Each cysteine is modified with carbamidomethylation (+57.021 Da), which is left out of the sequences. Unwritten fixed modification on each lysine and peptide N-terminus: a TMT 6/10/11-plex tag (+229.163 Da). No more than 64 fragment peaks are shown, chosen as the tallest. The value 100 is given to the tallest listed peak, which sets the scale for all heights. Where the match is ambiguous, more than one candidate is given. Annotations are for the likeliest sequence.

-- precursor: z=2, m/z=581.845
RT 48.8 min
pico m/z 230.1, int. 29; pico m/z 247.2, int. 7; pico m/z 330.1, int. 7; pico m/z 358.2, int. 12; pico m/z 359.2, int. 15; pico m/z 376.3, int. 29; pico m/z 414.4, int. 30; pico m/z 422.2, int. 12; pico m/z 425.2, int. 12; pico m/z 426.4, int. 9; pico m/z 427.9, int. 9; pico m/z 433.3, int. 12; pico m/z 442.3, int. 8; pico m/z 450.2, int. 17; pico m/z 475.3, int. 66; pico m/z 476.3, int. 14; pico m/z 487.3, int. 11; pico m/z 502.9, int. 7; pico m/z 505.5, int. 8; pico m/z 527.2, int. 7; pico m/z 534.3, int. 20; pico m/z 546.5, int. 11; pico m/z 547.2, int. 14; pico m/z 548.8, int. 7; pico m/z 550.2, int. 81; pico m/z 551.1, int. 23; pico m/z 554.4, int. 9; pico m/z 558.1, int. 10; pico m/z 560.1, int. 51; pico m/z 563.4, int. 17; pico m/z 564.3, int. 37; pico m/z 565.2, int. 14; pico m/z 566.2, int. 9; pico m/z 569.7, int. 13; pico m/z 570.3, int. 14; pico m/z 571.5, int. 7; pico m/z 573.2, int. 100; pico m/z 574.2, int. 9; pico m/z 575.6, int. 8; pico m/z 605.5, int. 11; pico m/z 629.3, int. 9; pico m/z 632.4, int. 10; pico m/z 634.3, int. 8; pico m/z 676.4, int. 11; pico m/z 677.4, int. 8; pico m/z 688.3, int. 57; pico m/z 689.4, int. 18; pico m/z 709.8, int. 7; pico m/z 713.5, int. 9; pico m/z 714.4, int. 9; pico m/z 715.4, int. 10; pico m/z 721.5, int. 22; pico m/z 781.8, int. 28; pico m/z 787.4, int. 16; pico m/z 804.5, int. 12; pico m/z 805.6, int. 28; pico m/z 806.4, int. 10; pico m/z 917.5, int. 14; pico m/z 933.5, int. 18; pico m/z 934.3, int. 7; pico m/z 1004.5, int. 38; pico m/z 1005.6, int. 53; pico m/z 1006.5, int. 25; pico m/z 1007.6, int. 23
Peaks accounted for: y(1)-H2O (358.2) | b(1) (359.2) | y(1) (376.3) | y(2) (433.3) | b(2) (487.3) | y(3) (534.3) | b(3) (558.1) | precursor-H2O²⁺ (573.2) | y(4) (605.5) | b(4) (629.3) | y(5) (676.4) | b(6) (787.4) | y(6) (804.5)
Candidate: EQAATGK
Estimated probability: 0.99
PTMs: only the fixed ones
Calculated monoisotopic mass: 1161.6759 Da
Intensity explained: 22%
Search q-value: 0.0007
Source protein: Eukaryotic translation initiation factor 2A (EIF2A, Q9BY44)
Residues: 552-558
Taxon: Homo sapiens
Order taken from the database: none

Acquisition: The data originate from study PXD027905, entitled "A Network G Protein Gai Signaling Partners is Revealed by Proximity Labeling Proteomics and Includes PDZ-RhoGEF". The sample comes from Homo sapiens. Digestion: trypsin. Run on Orbitrap Fusion, fragmented with CID. Fragment masses are of low resolution, good to about 0.5 m/z.